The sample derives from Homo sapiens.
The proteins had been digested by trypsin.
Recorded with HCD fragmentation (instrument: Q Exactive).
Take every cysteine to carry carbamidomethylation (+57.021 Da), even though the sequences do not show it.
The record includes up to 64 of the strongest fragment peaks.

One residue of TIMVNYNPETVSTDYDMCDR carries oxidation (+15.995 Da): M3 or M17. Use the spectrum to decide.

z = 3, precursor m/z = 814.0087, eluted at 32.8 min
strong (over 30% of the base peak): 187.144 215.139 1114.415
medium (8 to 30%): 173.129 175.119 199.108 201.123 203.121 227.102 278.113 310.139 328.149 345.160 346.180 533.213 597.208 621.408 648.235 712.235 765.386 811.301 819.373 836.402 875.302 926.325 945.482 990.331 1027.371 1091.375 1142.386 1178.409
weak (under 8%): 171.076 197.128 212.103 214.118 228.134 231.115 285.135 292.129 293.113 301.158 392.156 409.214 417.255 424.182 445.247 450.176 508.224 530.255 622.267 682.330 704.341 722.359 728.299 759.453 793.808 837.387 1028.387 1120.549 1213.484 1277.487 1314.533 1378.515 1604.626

What is seen for y6 at 875.302, y7 at 990.331 and y9 at 1178.409 fits M17 and does not fit M3. The modification is assigned to M17: TIMVNYNPETVSTDYDM(ox)CDR.

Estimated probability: 99%
Peak annotations: int TV-CO (173.129), y1 (175.119), a2 (187.144), b2-H2O (197.128), int PE-CO (199.108), int TV (201.123), int MV-CO (203.121), int NP (212.103), int VN (214.118), b2 (215.139), int PE (227.102), int MV (231.115), int NY (278.113), int PET-H2O (310.139), int PET (328.149), int MVN (345.160), b3 (346.180), int NYN (392.156), a4 (417.255), b4 (445.247), y3 (450.176), int MVNY (508.224), y4-CH4SO (533.213), y4 (597.208), b6-H2O (704.341), y5 (712.235), b6 (722.359), y13-H2O^2+ (793.808), y6-CH4SO (811.301), b7-NH3 (819.373), b7 (836.402), y6 (875.302), y7-CH4SO (926.325), y7 (990.331), y8 (1091.375), y9-CH4SO (1114.415), y9 (1178.409), y10-CH4SO (1213.484), y10 (1277.487), y11-CH4SO (1314.533), y11 (1378.515), y13 (1604.626)